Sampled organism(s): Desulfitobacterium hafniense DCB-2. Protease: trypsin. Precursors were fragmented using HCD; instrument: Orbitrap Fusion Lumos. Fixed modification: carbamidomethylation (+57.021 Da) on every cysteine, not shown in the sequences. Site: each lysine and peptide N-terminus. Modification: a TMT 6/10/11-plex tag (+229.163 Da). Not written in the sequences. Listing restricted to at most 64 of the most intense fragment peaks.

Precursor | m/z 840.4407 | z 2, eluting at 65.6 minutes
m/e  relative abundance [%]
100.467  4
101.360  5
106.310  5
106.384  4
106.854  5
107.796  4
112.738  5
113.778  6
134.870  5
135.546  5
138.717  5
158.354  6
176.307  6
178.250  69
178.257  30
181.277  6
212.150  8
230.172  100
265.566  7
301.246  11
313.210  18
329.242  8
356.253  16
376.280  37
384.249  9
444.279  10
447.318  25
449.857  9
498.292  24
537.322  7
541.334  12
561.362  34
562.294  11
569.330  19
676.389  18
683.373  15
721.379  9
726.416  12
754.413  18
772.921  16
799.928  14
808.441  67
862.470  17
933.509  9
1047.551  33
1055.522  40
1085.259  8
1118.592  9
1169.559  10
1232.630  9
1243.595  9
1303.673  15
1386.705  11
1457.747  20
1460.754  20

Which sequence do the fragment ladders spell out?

Precursor m/z 840.4407, charge 2+, neutral mass 1678.867 Da.

y series, C-terminal residue first, counted from water plus a proton (19.018):
y1 376.280: +357.262 = K(+229.16)
y2 447.318: +71.038 = A
y3 561.362: +114.044 = N
y4 676.389: +115.027 = D
y5 862.470: +186.081 = W
y6 933.509: +71.039 = A
y? 1047.551: +114.042 = a gap consistent with N, or G + G
y? 1118.592: +71.041 = A
y? 1232.630: +114.038 = N
y? 1303.673: +71.043 = A
From the final y ion to the whole peptide (MH+): 376.20 = M(+15.99) with the terminal +229.16

So far the sequence reads M[Oxidation]ANA<gap 114.042>AWDNAK, with masses in place of the unread parts.

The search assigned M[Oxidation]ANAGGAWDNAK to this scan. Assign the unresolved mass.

114.042: GG, 114.043 by calculation
Its calculated mass is 1678.850 Da, and the precursor gives 1678.867.

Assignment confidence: confident, 99%
Fragment assignments: 230.172 cleaved tag | 376.280 y1 | 384.249 b2-CH4SO | 447.318 y2 | 498.292 b3-CH4SO | 561.362 y3 | 562.294 b3 | 569.330 b4-CH4SO | 676.389 y4 | 683.373 b6-CH4SO | 754.413 b7-CH4SO | 808.441 p-CH4SO 2+ | 862.470 y5 | 933.509 y6 | 1047.551 y8 | 1055.522 b9-CH4SO | 1118.592 y9 | 1169.559 b10-CH4SO | 1232.630 y10 | 1303.673 y11